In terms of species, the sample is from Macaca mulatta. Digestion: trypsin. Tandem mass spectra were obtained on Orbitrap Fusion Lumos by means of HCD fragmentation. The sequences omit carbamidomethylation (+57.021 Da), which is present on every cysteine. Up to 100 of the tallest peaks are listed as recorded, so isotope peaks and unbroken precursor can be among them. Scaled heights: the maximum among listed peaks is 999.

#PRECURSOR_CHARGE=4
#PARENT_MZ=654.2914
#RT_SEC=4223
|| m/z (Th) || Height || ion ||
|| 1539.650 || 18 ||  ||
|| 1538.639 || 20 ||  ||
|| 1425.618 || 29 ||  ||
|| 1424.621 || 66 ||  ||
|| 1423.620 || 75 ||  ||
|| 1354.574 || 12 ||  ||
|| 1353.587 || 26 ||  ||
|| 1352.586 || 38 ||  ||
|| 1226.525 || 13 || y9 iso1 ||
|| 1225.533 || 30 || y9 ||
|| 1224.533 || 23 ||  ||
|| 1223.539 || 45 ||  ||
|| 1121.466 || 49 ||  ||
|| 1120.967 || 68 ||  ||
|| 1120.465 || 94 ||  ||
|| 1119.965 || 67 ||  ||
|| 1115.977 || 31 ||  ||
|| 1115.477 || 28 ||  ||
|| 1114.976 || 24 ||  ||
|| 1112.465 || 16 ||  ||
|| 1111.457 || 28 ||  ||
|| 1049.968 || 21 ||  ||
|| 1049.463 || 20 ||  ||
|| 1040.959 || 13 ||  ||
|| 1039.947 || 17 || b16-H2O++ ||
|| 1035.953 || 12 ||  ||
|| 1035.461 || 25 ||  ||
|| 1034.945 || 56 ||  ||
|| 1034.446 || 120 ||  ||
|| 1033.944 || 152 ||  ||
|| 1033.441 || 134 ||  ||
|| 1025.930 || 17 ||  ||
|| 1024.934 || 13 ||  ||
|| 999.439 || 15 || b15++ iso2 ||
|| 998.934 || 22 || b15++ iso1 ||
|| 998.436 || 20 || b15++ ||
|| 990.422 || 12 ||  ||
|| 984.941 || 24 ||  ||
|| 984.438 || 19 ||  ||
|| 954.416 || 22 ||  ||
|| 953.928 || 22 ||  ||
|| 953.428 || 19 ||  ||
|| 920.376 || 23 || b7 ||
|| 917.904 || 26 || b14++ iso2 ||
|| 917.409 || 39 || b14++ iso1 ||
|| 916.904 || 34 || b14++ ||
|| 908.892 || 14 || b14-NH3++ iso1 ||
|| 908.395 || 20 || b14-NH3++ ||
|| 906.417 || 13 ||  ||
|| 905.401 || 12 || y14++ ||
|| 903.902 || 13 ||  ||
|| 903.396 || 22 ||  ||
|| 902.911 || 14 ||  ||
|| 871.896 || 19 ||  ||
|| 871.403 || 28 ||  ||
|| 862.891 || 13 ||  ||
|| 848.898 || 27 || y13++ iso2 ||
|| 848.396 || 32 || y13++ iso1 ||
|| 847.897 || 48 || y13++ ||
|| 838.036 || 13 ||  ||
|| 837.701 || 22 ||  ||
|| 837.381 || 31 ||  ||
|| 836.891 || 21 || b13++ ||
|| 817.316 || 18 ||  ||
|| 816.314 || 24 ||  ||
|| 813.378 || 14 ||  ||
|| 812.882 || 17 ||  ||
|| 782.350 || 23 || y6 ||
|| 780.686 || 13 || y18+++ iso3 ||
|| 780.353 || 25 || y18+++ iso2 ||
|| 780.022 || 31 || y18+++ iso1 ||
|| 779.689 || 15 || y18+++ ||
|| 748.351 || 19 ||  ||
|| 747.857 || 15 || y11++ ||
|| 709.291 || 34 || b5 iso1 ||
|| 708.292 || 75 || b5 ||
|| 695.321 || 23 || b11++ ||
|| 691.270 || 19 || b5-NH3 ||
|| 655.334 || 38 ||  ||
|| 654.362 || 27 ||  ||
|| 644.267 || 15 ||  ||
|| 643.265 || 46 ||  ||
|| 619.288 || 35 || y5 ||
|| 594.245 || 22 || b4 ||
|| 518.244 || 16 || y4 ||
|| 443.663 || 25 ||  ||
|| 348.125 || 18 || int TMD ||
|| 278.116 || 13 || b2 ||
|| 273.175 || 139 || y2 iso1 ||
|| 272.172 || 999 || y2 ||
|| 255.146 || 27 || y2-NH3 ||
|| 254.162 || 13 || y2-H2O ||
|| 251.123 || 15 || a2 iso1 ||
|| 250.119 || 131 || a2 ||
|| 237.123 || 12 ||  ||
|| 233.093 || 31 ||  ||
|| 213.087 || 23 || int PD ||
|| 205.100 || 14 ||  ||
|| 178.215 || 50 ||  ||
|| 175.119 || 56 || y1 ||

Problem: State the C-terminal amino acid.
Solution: R = arginine.

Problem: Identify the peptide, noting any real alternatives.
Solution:
#1 NYCRNPDAEIRPWCYTMDPR	99%

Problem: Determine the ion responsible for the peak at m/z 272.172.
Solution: That's y2 at m/z 272.172, in other words the last 2 residues (PR), charge 1+.

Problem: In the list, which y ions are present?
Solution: y1, y2, y4, y5, y6, y9, y11, y13, y14 and y18.

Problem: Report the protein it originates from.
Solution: Apolipoprotein(a) (LPA, P14417), residues 773 to 792; the same sequence is also encoded elsewhere (other genes: 1).

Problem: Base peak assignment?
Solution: The signal at m/z 272.172 is annotated y2: the last 2 residues (PR), charge 1+.